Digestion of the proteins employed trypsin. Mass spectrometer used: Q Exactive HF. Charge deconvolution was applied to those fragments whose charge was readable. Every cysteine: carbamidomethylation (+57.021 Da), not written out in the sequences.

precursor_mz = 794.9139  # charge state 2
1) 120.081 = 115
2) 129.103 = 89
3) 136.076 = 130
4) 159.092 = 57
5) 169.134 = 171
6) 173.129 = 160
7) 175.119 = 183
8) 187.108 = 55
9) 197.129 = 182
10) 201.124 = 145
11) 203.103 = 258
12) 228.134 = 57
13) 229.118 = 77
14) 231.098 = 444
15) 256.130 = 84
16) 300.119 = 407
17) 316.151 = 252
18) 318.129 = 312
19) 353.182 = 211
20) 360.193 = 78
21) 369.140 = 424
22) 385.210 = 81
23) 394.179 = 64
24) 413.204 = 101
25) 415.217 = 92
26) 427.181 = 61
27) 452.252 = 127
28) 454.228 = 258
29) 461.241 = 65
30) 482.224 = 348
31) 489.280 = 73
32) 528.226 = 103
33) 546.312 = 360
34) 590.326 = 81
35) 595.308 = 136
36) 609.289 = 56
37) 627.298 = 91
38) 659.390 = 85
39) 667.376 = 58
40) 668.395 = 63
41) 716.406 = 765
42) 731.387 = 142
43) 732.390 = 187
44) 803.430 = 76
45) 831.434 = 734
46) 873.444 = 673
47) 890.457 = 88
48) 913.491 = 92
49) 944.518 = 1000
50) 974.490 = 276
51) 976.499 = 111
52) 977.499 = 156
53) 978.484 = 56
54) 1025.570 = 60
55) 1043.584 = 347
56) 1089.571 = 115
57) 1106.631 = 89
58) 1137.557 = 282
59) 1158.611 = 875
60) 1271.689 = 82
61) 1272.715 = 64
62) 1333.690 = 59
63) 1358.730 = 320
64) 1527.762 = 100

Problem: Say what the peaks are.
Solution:
y1 +R 175.12
y4 +SNI 489.28
y6 +LG 659.39
y7 +G 716.41
y8 +D 831.43
y9 +L 944.52
y10 +V 1043.58
y11 +D 1158.61
y12 +I 1271.69
y13 +S 1358.73
b2 +TE 231.10
b3 +S 318.13
y10-H2O 1025.57
b3-H2O 300.12
b4-H2O 413.20
b5-H2O 528.23
b6-H2O 627.30
a2 203.10
internal SI-CO 173.13
internal SI 201.12
internal NI 228.13
internal ID 229.12
internal SID 316.15
internal VLDG 385.21
internal SIDV 415.22

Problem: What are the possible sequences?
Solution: TESIDVLDGLGSNIR - high